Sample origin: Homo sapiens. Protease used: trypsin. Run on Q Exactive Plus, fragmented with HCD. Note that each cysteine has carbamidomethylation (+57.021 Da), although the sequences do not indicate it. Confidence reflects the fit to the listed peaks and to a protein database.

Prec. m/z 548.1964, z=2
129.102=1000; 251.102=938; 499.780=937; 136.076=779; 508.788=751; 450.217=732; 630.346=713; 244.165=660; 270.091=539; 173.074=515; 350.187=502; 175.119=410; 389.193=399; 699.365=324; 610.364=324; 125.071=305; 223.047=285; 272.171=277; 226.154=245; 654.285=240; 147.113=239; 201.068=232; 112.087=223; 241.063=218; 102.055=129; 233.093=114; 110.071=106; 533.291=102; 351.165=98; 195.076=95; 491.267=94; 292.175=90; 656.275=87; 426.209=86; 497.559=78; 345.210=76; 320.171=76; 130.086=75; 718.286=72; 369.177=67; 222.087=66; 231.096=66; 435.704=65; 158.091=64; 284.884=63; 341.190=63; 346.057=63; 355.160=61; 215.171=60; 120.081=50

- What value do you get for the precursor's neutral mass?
  1094.378 Da, which is the difference m/z − 1.00728 multiplied by 2.

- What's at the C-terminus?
  Lysine, symbol K.

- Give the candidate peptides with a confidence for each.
  S(ph)MS(ph)PTSTPK 0.99

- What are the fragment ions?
  129.102 -> y1-H2O; 130.086 -> y1-NH3; 147.113 -> y1; 201.068 -> b2-H3PO4; 226.154 -> y2-H2O; 244.165 -> y2; 345.210 -> y3; 350.187 -> y7-H3PO4^2; 533.291 -> y5; 630.346 -> y6; 699.365 -> y7-H3PO4

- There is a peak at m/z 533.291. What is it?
  At m/z 533.291: y5, corresponding to the last 5 residues (TSTPK), charge 1+.

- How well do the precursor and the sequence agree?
  With a calculated m/z of 548.1951, the error comes to +2.4 ppm.

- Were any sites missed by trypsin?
  None.

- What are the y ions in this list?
  y1, y2, y3, y5 and y6.